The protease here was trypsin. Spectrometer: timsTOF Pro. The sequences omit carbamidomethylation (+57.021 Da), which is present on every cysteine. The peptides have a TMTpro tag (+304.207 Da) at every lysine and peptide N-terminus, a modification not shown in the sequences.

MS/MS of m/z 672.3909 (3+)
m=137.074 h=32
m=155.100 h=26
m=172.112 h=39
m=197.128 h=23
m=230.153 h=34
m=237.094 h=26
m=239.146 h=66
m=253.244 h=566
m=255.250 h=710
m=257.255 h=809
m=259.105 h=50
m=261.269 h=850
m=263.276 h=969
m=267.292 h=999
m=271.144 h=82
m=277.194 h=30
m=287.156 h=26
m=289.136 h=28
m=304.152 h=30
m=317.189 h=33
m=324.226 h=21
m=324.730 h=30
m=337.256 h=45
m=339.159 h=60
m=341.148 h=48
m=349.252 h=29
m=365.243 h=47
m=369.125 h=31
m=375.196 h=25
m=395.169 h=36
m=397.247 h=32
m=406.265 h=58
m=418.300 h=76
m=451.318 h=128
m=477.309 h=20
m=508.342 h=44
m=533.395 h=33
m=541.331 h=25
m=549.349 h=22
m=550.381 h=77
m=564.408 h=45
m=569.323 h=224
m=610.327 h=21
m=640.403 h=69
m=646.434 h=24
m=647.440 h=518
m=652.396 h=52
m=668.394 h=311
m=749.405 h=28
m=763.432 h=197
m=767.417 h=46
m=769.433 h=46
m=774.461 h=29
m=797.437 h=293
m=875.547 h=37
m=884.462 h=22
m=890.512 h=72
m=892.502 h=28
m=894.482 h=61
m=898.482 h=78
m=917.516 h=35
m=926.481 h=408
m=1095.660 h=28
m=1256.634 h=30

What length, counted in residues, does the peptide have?
12 amino acid residues.

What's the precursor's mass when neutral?
The m/z less the proton mass (1.00728), all multiplied by 3, is 2014.151 Da.

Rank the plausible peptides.
TYVEEITDLPVK (firm, 99%)

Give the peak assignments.
y1 = 451.318; y2 = 550.381; y3 = 647.440; y3²⁺ = 324.226; y5 = 875.547; b1 = 406.265; b2 = 569.323; b3 = 668.394; b4 = 797.437; b5 = 926.481; a2 = 541.331; a3 = 640.403; a5 = 898.482

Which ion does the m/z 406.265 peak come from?
m/z 406.265 is due to b1, that is, the first residue (T), charge 1+.